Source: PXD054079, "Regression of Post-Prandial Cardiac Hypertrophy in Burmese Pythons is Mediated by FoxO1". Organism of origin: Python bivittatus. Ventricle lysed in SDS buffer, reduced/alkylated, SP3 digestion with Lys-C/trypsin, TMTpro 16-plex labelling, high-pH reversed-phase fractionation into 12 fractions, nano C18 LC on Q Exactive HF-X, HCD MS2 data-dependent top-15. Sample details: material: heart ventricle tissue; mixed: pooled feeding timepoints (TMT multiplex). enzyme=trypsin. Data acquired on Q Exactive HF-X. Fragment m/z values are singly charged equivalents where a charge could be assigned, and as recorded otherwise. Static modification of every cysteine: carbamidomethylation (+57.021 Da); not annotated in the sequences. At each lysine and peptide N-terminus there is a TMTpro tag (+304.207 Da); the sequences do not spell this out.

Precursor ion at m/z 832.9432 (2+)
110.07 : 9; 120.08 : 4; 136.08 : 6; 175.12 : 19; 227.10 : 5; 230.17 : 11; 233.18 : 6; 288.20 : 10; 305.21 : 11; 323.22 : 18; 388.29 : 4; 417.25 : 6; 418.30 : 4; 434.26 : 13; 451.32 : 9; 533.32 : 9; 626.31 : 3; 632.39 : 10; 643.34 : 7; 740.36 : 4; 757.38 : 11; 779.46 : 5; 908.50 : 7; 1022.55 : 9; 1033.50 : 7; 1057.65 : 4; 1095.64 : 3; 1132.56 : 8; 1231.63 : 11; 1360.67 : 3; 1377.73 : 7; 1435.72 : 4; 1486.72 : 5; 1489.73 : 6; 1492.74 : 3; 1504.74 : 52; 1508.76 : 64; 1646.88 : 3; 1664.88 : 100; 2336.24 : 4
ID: EVVFENPELER
Estimated probability: 98%
Molecular formula: C68[13C]7H118N16[15N]2O24
Theoretical neutral mass: 1663.8742 Da
Precursor mass error: -1.4 ppm
Matched intensity: 50%
Bond coverage: 8 of 10
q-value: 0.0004
From protein: E3 ubiquitin-protein ligase listerin (LOC103065846, A0A9F2WHA2)
Protein positions: 1005-1015
Species: Python bivittatus
Matched peaks: 120.08 [immonium F], 175.12 [y(1)+], 305.21 [intact tag], 417.25 [y(3)+], 434.26 [b(1)+], 533.32 [b(2)+], 626.31 [y(5)-NH3+], 632.39 [b(3)+], 643.34 [y(5)+], 740.36 [y(6)-NH3+], 757.38 [y(6)+], 779.46 [b(4)+], 908.50 [b(5)+], 1022.55 [b(6)+], 1033.50 [y(8)+], 1132.56 [y(9)+], 1231.63 [y(10)+], 1664.88 [prec+]